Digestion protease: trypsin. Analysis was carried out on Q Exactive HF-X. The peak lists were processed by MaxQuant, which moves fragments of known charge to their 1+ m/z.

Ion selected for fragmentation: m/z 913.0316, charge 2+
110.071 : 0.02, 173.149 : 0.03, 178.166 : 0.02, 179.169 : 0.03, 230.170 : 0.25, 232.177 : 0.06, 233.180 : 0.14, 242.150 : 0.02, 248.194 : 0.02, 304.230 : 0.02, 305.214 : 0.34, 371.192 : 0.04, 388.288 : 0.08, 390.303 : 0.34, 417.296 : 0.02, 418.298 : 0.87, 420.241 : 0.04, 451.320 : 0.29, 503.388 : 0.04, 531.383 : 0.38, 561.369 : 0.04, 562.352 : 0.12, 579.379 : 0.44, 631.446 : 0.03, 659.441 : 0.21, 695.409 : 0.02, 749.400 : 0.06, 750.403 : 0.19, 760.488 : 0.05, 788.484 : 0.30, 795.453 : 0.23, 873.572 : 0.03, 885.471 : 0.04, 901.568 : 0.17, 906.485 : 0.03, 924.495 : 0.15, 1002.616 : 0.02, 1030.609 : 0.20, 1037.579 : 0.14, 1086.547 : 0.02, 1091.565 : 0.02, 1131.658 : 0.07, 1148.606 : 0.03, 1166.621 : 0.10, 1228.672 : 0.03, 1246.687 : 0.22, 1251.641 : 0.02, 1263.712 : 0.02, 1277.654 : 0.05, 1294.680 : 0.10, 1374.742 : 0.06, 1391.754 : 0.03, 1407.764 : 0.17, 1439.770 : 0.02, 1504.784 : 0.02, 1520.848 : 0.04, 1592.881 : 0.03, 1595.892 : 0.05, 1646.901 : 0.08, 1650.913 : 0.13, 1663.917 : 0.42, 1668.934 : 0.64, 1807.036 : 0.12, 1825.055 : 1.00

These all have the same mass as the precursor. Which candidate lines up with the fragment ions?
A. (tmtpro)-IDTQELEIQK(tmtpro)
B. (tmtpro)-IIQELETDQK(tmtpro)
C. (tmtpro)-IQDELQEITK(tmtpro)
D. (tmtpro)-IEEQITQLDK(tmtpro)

B
The number of matched b and y ions is 6 for A, 17 for B, 4 for C and 4 for D.

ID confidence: confident, 99%
Annotation: 451.320 = y1; 579.379 = y2; 795.453 = y4; 924.495 = y5; 1037.579 = y6; 1166.621 = y7; 1294.680 = y8; 1407.764 = y9; 418.298 = b1; 531.383 = b2; 659.441 = b3; 788.484 = b4; 901.568 = b5; 1030.609 = b6; 1131.658 = b7; 1246.687 = b8; 1374.742 = b9; 561.369 = y2-18; 562.352 = y2-17; 906.485 = y5-18; 1148.606 = y7-18; 1277.654 = y8-17; 1228.672 = b8-18; 390.303 = a1; 503.388 = a2; 631.446 = a3; 760.488 = a4; 873.572 = a5; 1002.616 = a6; 1825.055 = precursor; 242.150 = IQ internal; 371.192 = IQE internal; 305.214 = tag ion